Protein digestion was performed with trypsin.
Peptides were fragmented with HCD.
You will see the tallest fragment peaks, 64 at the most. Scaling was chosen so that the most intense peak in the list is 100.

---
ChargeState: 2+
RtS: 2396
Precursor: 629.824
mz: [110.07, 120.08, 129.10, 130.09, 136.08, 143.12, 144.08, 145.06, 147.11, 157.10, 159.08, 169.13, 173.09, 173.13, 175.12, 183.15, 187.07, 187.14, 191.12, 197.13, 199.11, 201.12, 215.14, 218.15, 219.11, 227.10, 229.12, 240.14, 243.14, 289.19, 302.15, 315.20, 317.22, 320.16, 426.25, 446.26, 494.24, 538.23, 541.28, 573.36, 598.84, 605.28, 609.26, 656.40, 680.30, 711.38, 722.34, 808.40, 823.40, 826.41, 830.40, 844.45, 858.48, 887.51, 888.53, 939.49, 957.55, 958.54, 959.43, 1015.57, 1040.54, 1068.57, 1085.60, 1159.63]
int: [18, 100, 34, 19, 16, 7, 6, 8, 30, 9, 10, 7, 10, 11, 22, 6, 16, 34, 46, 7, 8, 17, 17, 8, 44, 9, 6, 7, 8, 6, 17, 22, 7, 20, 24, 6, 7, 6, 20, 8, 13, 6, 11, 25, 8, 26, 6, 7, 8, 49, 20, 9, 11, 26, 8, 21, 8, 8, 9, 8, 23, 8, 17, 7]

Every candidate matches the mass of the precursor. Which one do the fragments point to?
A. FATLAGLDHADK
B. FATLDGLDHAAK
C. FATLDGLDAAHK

(B)

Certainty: almost certain, 99%
Fragment ions: 120.08 F immonium; 826.41 y8+; 191.12 a2+; 219.11 b2+; 187.14 int TL-CO; 129.10 y1-H2O+; 147.11 y1+; 711.38 y7+; 426.25 y4+; 1040.54 y10+; 939.49 y9+; 320.16 b3+; 541.28 y5+; 130.09 y1-NH3+; 110.07 H immonium; 201.12 y2-NH3+; 215.14 int TL; 302.15 b3-H2O+; 173.09 int AT; 218.15 y2+; 197.13 int TL-H2O; 808.40 y8-H2O+; 229.12 int LD; 289.19 y3+